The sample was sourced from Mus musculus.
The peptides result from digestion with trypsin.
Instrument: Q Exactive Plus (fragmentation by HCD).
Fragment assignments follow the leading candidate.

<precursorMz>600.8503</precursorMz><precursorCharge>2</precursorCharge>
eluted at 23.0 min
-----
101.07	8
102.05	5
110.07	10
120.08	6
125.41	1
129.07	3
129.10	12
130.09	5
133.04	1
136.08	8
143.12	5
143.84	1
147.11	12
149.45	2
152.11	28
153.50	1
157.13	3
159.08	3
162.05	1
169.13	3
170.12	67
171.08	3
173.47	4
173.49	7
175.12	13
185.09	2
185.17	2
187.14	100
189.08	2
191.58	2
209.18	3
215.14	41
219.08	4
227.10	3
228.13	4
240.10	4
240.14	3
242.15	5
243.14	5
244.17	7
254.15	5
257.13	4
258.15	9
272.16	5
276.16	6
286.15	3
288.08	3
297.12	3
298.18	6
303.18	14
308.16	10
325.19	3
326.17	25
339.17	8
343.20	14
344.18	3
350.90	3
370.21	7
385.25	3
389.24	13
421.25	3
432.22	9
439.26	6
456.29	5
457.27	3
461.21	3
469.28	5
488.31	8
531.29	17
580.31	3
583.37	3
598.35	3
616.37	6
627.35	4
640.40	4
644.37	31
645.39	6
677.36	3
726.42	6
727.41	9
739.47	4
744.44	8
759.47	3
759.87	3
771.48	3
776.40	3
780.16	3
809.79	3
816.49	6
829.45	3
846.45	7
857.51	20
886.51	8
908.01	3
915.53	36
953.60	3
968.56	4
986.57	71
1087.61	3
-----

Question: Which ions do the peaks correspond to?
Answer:
175.12: y1 +R
303.18: y2 +Q
432.22: y3 +E
531.29: y4 +V
644.37: y5 +L
915.53: y7 +GK[+86.0368]
986.57: y8 +A
215.14: b2 +TL
343.20: b4 +AG
385.25: b7²⁺ +K[+86.0368]LV
286.15: y2-NH3
627.35: y5-NH3
968.56: y8-H2O
325.19: b4-H2O
187.14: a2
129.07: internal-AG
242.15: internal-LAG
244.17: internal-GK[+86.0368]-CO
272.16: internal-GK[+86.0368]
101.07: imm Q
102.05: imm E

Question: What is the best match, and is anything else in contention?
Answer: TLAGK[+86.0368]LVEQR (strong, 90%)

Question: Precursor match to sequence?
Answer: Taking 600.8510 as the calculated m/z, the error equals -1.1 ppm.

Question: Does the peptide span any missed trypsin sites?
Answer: Count: 0.

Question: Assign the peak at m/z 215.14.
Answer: m/z 215.14 is b2: the first 2 residues (TL), charge 1+.